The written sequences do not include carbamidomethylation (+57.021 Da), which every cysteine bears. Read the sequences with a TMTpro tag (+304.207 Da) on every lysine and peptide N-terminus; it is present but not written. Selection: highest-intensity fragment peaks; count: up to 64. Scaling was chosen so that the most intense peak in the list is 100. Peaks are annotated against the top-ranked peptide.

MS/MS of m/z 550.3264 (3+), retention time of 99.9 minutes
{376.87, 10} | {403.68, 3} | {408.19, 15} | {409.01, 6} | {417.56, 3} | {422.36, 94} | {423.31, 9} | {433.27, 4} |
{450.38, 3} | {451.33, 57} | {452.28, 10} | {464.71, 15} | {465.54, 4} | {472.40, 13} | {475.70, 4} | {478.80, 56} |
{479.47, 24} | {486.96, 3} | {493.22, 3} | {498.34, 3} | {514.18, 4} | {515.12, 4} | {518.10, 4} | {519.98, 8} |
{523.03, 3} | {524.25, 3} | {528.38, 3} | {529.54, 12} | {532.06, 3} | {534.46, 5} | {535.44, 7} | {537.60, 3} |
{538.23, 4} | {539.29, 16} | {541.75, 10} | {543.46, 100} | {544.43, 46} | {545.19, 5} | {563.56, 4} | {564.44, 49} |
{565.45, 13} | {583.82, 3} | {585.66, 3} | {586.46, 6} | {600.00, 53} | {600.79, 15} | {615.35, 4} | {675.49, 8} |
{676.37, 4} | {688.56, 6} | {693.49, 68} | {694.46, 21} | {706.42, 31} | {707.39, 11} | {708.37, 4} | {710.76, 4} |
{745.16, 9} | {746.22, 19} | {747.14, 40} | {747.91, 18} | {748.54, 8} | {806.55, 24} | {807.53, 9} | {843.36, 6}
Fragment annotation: 422.36 b5++, 433.27 b2+, 451.33 y1+, 452.28 y1+ isotope, 472.40 y5++, 478.80 b6++, 528.38 b3-H2O+, 543.46 b7++, 564.44 y2+, 565.45 y2+ isotope, 600.00 b8++, 675.49 y3-H2O+, 676.37 y3-H2O+ isotope, 693.49 y3+, 694.46 y3+ isotope, 706.42 b4+, 707.39 b4+ isotope, 806.55 y4+, 807.53 y4+ isotope
Peptide call: GALCHLELK
Match confidence: almost certain, 99%
Modified residues: only the fixed ones; Calculated mass: 1647.9627 Da; Precursor error: -3.3 ppm; Matched intensity: 62%; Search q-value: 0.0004; Protein: Tetratricopeptide repeat protein 4 (TTC4, O95801); Location: 157-165; Species: Homo sapiens; Observed mass: 1647.957 Da

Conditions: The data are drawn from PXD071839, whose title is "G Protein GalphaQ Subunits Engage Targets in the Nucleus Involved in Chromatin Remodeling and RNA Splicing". Taxonomy: Homo sapiens. Sample details: strain: HEK293A; material: cells; extract: streptavidin pulldown of biotinylated proteins; multiplexed conditions: Galphaq(Q209L)-TurboID, Galphaq(wild type)-TurboID, TurboID-CaaX control. Proteolysis was carried out with trypsin. Which instrument and fragmentation? Orbitrap Fusion and CID. The fragment scans are low resolution (about ±0.5 m/z).